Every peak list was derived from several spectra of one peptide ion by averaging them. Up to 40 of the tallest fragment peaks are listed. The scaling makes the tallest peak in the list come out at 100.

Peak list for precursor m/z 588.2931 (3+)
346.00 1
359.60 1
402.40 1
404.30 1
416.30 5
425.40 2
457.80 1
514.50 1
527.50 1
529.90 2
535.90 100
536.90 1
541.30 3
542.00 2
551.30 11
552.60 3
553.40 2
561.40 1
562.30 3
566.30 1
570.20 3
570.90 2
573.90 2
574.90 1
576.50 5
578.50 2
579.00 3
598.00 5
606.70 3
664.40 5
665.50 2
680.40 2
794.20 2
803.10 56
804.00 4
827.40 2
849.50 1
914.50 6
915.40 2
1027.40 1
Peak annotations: 535.90 -> y14+++, 541.30 -> b10-H2O++, 551.30 -> y5, 598.00 -> b11-H2O++, 606.70 -> b11++, 664.40 -> y6, 665.50 -> y6 isotope, 803.10 -> y14++, 914.50 -> y8, 915.40 -> y8 isotope
Peptide candidates:
1. GTPEDHVISYLFEAGK (very likely, 90%)
Elemental formula: C80H119N19O26
Backbone bonds with an ion: 4 of 15
Source protein: Meiotically up-regulated gene 35 protein (mug35, O94435)
Position in protein: 80-95
Taxon: Schizosaccharomyces pombe
Stretches of unproven order: G1-T2, P3-I8, S9-Y10, F12-K16

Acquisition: Taxonomy: Schizosaccharomyces pombe. Fragmentation technique: CID. Fragment tolerance: 0.5 m/z.